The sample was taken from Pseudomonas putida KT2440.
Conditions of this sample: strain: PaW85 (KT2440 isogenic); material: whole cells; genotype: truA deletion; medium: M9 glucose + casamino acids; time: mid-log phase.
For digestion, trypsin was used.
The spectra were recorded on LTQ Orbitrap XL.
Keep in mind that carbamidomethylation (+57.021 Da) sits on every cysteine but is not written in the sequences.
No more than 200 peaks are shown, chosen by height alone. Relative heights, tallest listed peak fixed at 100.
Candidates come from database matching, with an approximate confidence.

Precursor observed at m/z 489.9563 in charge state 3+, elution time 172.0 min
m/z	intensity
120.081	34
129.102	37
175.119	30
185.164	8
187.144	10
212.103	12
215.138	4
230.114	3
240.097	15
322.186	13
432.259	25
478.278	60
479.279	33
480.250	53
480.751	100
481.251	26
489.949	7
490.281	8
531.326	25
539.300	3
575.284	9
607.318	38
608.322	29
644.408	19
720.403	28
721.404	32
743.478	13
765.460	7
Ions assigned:
- y1 +R, 175.119
- y4 +SAV, 432.259
- y5 +V, 531.326
- y6 +I, 644.408
- y7 +V, 743.478
- b2 +TL, 215.138
- a2, 187.144
Putative peptide: TLANDPIVIVSAVR
Confidence: 85%
Mods: none
Formula: C65H114N18O20
Theoretical neutral mass: 1466.8457 Da
Precursor error: +0.9 ppm
Backbone bonds with an ion: 6 of 13
From protein: Acetyl-CoA acetyltransferase (PP_2215, Q88KS4)
Protein's organism: Pseudomonas putida
Residues the ladder does not order: T1-L2, A3-I7, S11-V13